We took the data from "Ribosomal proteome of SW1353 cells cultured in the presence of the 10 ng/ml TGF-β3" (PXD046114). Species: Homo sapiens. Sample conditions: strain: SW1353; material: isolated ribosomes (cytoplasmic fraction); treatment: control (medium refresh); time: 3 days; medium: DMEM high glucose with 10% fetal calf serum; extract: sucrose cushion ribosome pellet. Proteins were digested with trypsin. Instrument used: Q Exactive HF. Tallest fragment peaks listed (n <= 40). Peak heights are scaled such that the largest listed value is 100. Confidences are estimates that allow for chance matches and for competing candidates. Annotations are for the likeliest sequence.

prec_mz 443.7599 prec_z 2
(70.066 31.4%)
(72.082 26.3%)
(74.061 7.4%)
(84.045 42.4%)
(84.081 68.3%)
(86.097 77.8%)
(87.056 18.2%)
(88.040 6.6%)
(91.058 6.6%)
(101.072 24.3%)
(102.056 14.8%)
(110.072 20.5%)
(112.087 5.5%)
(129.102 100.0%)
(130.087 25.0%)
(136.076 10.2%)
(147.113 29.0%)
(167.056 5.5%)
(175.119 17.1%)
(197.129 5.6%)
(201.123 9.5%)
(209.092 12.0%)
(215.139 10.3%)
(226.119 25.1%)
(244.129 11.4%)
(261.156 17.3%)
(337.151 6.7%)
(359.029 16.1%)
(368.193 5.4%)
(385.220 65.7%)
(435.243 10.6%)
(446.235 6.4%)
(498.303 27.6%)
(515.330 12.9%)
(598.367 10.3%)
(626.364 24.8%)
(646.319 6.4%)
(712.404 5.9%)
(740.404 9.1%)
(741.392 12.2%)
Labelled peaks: 129.102 is y1-H2O | 86.097 is immonium L/I | 84.081 is immonium K-NH3 | 385.220 is b3 | 84.045 is immonium Q-NH3 | 147.113 is y1 | 498.303 is b4 | 130.087 is y1-NH3 | 626.364 is b5 | 101.072 is immonium Q | 87.056 is immonium N | 261.156 is y2 | 244.129 is y2-NH3 | 435.243 is precursor-NH3(2+) | 598.367 is a5 | 740.404 is b6 | 88.040 is immonium D | 712.404 is y6-H2O | 112.087 is immonium R-NH3 | 368.193 is b3-NH3
What it could be: {"RLDIQNK": "98%"}
Chemical formula: C37H67N13O12
Monoisotopic mass: 885.5032 Da
Share of listed intensity explained: 69%
Protein match: Transcriptional regulator protein Pur-beta (PURB, Q96QR8)
Protein positions: 38-44
Precursor neutral mass: 885.505 Da